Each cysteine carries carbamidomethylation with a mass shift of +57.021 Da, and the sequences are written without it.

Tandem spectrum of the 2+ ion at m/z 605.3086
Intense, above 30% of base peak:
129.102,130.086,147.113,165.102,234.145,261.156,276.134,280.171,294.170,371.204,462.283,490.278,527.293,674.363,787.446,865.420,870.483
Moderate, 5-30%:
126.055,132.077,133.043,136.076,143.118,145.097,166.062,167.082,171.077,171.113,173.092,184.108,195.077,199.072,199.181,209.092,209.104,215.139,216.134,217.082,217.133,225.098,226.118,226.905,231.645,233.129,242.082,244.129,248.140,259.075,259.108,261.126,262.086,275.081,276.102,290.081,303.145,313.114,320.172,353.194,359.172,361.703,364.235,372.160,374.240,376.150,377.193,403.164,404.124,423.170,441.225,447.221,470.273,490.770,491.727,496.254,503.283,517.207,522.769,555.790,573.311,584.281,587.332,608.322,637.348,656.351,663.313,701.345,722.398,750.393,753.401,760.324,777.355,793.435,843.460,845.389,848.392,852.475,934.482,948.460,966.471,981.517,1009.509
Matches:
1) FQM[+15.9949]LFGVHSK [confident, 99%]
PTMs: oxidation on M3
Elemental formula: C56H84N14O14S
Error: +1.2 ppm
Intensity explained: 34%
Cleavages seen: 8 of 9
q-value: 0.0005
Neutral mass: 1208.603 Da
Order taken from the database: F1-Q2
Fragment assignments:
129.102: y1-H2O+
130.086: y1-NH3+
147.113: y1+
216.134: y2-H2O+
234.145: y2+
248.140: a2+
259.108: b2-NH3+
276.134: b2+
353.194: y3-H2O+
359.172: b3-CH4SO+
371.204: y3+
423.170: b3+
441.225: int(FGVH)
470.273: y4+
522.769: y9-H2O++
527.293: y5+
573.311: p-CH4SO++
656.351: y6-H2O+
674.363: y6+
787.446: y7+
870.483: y8-CH4SO+
934.482: y8+

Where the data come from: Digestion enzyme: trypsin. MS instrument: Orbitrap Exploris 480 | fragmentation: HCD.